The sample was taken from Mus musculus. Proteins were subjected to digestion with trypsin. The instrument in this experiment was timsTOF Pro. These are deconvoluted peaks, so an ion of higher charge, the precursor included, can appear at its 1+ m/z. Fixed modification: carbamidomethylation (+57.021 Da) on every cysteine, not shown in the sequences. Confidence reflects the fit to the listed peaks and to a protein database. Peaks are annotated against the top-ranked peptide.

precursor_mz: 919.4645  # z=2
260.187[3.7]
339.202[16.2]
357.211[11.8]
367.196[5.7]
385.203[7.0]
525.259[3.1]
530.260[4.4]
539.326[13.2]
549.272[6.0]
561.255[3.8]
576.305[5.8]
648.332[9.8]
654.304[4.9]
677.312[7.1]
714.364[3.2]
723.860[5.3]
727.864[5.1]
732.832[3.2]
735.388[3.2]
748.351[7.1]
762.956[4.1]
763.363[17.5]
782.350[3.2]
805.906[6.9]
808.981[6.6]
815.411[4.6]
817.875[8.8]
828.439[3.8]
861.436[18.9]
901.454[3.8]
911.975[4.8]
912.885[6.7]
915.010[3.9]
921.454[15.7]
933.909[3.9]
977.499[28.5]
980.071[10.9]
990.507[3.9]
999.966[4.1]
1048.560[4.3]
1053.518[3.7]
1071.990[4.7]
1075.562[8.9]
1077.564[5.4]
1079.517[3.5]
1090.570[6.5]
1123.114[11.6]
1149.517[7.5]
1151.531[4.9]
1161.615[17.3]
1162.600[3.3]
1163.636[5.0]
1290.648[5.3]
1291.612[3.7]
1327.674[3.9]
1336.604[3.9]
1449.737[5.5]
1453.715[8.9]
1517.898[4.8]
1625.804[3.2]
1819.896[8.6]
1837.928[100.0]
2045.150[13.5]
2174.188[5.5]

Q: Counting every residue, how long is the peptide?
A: Residues: 15.

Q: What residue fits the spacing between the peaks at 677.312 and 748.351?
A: The peaks are 71.039 apart, matching alanine (A) with residue mass 71.037.

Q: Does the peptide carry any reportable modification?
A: Yes. Present: hydroxyisobutyrylation on K9.

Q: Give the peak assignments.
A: 648.332 (y5) | 763.363 (y6 +D) | 977.499 (y7 +K(hib)) | 1090.570 (y8 +L) | 1161.615 (y9 +A) | 1290.648 (y10 +E) | 1453.715 (y11 +Y) | 385.203 (b4) | 677.312 (b6 +YE) | 748.351 (b7 +A) | 861.436 (b8 +L) | 1075.562 (b9 +K(hib)) | 367.196 (b4-H2O) | 530.260 (b5-H2O) | 357.211 (a4)

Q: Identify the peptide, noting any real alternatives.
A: EVGVYEALK(hib)DDSWLK 0.90

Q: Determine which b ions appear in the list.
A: b4, b6, b7, b8 and b9.

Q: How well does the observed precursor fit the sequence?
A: The error is -0.1 ppm, given a calculated m/z of 919.4645.